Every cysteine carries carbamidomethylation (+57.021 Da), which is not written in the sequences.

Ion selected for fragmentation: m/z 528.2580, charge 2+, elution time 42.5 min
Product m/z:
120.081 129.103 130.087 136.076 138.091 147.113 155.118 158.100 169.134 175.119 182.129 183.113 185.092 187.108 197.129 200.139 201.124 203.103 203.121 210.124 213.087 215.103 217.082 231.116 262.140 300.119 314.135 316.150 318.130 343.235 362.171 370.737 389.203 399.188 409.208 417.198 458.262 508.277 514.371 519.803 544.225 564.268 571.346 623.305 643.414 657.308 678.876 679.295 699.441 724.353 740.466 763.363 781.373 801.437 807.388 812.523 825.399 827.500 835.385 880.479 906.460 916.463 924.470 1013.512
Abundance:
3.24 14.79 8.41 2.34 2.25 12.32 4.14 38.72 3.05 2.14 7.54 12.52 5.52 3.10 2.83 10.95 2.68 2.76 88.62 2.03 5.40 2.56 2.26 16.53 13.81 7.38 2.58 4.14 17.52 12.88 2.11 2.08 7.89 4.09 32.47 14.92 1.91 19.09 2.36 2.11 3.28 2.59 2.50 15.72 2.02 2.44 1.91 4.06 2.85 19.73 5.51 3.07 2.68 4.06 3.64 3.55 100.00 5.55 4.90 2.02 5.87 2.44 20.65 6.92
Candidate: MVTTDVFDK
Confidence in the match: very strong
Mods: none; Chemical formula: C46H74N10O16S; Precursor error: +0.9 ppm; Explained intensity: 72%; Bond coverage: 8 of 8; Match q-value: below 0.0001
Peak labels:
ion	m/z
y1+	147.113
y2+	262.140
y3+	409.208
y4+	508.277
y5+	623.305
y6+	724.353
y7+	825.399
y8+	924.470
b2+	231.116
y1-H2O+	129.103
y1-NH3+	130.087
y7-H2O+	807.388
y8-H2O+	906.460
a2+	203.121
int VT-H2O	183.113
int TT-H2O	185.092
int DV-CO	187.108
int VT	201.124
int TT	203.103
int DV	215.103
int TD	217.082
int TTD-H2O	300.119
int TDV	316.150
int TTD	318.130
int DVF	362.171
int VTTD	417.198
Imm-F	120.081
Probably mixed in: QVPDTTEIKLDPVK, charge 3, m/z 528.29; its peaks: y3+ 343.235, y4+ 458.262, y5+ 571.346, y6+ 699.441, y7+ 812.523

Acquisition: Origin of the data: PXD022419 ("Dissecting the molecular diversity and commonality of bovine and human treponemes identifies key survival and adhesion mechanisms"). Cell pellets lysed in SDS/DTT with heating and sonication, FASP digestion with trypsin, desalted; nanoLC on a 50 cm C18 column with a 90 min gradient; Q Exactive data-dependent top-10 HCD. Experimental condition: organism: Treponema phagedenis; material: cell pellet. The sample was digested using trypsin. The measurements were made on Q Exactive.